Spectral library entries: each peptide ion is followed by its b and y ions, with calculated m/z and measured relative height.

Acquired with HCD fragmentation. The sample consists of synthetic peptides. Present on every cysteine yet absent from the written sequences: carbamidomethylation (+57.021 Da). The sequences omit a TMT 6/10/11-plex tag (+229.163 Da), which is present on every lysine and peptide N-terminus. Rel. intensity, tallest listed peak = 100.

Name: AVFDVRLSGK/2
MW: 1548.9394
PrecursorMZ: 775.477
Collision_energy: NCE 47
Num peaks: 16
301.207 100 b(1)
376.276 18 y(1)
395.261 2 y(5) 2+
400.276 51 b(2)
433.297 22 y(2)
444.795 27 y(6) 2+
520.329 28 y(3)
547.344 17 b(3)
633.413 23 y(4)
662.371 97 b(4)
761.440 11 b(5)
789.514 3 y(5)
888.583 31 y(6)
917.541 5 b(6)
1003.610 2 y(7)
1174.678 2 b(9)

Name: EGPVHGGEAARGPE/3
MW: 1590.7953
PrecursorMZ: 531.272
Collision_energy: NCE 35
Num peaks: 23
245.113 7 y(2)
302.135 5 y(3)
359.213 10 b(1)
375.211 32 b(5) 2+
403.722 17 b(6) 2+
416.234 36 b(2)
432.232 8 b(7) 2+
458.236 2 y(4)
490.731 43 y(10) 2+
496.754 10 b(8) 2+
513.287 10 b(3)
529.273 5 y(5)
532.272 6 b(9) 2+
567.791 2 b(10) 2+
600.310 14 y(6)
612.355 100 b(4)
617.302 3 y(13) 2+
729.353 5 y(7)
749.414 1 b(5)
786.374 21 y(8)
843.396 85 y(9)
980.454 8 y(10)
1079.523 1 y(11)

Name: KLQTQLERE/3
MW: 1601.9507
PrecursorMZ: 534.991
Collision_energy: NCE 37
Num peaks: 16
148.060 12 y(1)
294.218 26 b(1) 2+
304.162 28 y(2)
350.760 22 b(2) 2+
414.789 41 b(3) 2+
433.204 5 y(3)
465.313 24 b(4) 2+
529.342 100 b(5) 2+
546.288 9 y(4)
585.884 34 b(6) 2+
587.428 5 b(1)
650.405 50 b(7) 2+
674.347 7 y(5)
775.394 21 y(6)
903.453 10 y(7)
1016.537 14 y(8)

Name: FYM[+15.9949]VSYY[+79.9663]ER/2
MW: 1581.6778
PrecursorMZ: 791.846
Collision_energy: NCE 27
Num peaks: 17
175.119 100 y(1)
304.162 12 y(2)
377.239 87 b(1)
540.302 48 b(2)
547.191 17 y(3)
603.730 5 y(8) 2+
687.337 32 b(3)
710.255 11 y(4)
786.406 44 b(4)
797.287 69 y(5)
873.438 20 b(5)
896.355 32 y(6)
1036.501 16 b(6)
1043.390 16 y(7)
1206.454 33 y(8)
1279.531 7 b(7)
1408.573 33 b(8)

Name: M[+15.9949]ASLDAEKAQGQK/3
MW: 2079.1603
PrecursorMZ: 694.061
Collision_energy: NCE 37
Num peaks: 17
376.276 17 y(1)
377.206 9 b(1)
448.243 3 b(2)
504.334 6 y(2)
559.358 31 y(6) 2+
561.356 23 y(3)
623.880 6 y(7) 2+
659.398 100 y(8) 2+
660.865 6 b(8) 2+
689.414 26 y(4)
696.384 6 b(9) 2+
716.912 9 y(9) 2+
760.451 17 y(5)
763.386 9 b(5)
773.454 11 y(10) 2+
816.970 14 y(11) 2+
852.488 29 y(12) 2+

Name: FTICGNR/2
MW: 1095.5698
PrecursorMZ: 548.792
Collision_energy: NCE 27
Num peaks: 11
175.119 100 y(1)
346.183 14 y(3)
377.239 72 b(1)
478.286 44 b(2)
506.214 24 y(4)
591.370 85 b(3)
619.298 20 y(5)
720.346 68 y(6)
751.401 62 b(4)
808.422 22 b(5)
922.465 55 b(6)

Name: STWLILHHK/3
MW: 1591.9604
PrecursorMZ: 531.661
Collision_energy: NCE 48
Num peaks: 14
257.171 27 y(2) 2+
317.202 23 b(1)
325.700 6 y(3) 2+
376.276 89 y(1)
418.250 58 b(2)
495.327 4 y(6) 2+
513.335 70 y(2)
588.366 6 y(7) 2+
604.329 100 b(3)
650.394 9 y(3)
717.413 78 b(4)
763.478 3 y(4)
830.497 17 b(5)
943.581 4 b(6)

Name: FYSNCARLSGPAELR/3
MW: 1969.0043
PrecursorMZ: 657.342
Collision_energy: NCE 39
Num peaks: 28
175.119 61 y(1)
288.203 100 y(2)
293.171 3 y(5) 2+
377.239 17 b(1)
417.246 3 y(3)
488.283 3 y(4)
499.791 2 y(9) 2+
535.309 3 y(10) 2+
540.302 13 b(2)
564.777 9 b(7) 2+
585.336 9 y(5)
615.325 2 y(11) 2+
621.319 3 b(8) 2+
627.334 13 b(3)
642.357 18 y(6)
664.835 5 b(9) 2+
672.346 2 y(12) 2+
693.345 20 b(10) 2+
715.862 4 y(13) 2+
729.389 30 y(7)
741.377 16 b(4)
741.872 3 b(11) 2+
777.390 20 b(12) 2+
797.394 8 y(14) 2+
841.912 41 b(13) 2+
898.454 6 b(14) 2+
901.408 5 b(5)
972.445 4 b(6)

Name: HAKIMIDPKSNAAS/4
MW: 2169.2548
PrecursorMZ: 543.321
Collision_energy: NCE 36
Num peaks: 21
106.050 11 y(1)
177.087 10 y(2)
265.846 3 b(3) 3+
303.541 27 b(4) 3+
347.221 16 b(5) 3+
367.229 4 b(1)
384.916 6 b(6) 3+
398.266 18 b(3) 2+
423.258 49 b(7) 3+
438.266 1 b(2)
454.808 31 b(4) 2+
455.609 1 b(8) 3+
520.328 43 b(5) 2+
574.695 56 b(9) 3+
576.870 18 b(6) 2+
603.706 25 b(10) 3+
634.383 100 b(7) 2+
641.720 90 b(11) 3+
665.399 62 b(12) 3+
689.078 11 b(13) 3+
903.510 2 y(7)

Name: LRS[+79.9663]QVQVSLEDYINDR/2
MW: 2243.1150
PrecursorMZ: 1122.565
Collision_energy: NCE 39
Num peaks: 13
175.119 97 y(1)
290.146 8 y(2)
343.254 17 b(1)
404.189 8 y(3)
499.355 23 b(2)
517.273 6 y(4)
680.336 100 y(5)
782.900 5 b(11) 2+
795.363 12 y(6)
1037.490 3 y(8)
1124.522 6 y(9)
1223.590 3 y(10)
1578.776 1 y(13)

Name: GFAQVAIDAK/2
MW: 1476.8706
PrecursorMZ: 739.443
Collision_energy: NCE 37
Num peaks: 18
287.192 21 b(1)
376.276 24 y(1)
434.260 32 b(2)
447.313 100 y(2)
505.297 32 b(3)
562.340 28 y(3)
633.356 74 b(4)
675.424 20 y(4)
732.424 42 b(5)
746.461 40 y(5)
803.461 44 b(6)
845.529 18 y(6)
916.545 17 b(7)
973.588 9 y(7)
1031.572 45 b(8)
1044.625 11 y(8)
1102.609 6 b(9)
1191.693 3 y(9)